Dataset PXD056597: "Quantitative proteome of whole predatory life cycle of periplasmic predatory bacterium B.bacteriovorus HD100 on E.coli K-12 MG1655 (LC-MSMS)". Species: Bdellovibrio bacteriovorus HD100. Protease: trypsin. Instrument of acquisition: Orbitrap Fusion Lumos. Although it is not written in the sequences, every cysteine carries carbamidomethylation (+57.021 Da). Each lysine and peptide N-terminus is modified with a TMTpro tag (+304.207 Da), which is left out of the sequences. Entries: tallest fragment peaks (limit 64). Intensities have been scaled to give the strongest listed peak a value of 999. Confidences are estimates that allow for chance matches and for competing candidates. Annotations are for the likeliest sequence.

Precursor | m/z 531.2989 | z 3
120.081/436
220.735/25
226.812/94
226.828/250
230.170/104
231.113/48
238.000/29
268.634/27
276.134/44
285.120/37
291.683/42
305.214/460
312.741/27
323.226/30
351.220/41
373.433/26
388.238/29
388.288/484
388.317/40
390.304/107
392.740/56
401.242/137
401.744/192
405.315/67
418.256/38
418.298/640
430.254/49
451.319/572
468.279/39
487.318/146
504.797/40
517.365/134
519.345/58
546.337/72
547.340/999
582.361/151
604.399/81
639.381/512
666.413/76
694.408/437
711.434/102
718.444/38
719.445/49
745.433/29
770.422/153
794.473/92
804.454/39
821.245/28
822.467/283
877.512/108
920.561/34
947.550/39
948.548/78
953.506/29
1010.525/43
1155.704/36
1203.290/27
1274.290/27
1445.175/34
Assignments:
imm(F) 120.08
internal-FQ 276.13
y2++ 291.68
tag ion 305.21
a1 390.30
b1 418.30
y1 451.32
a2 519.35
b2 547.34
y2 582.36
y3 639.38
a3 666.41
b3 694.41
y4 770.42
a4 794.47
b4-H2O 804.45
b4 822.47
b5 953.51
b6 1010.53
ID: LEFQMGMK (prob. 99%)
Modifications: only the fixed ones
Formula: C59[13C]14H120N12[15N]4O18S2
Monoisotopic mass: 1590.8759 Da
Precursor mass error: -0.6 ppm
Bond coverage: 7 of 7
Taxon: Bdellovibrio bacteriovorus
Precursor neutral mass: 1590.875 Da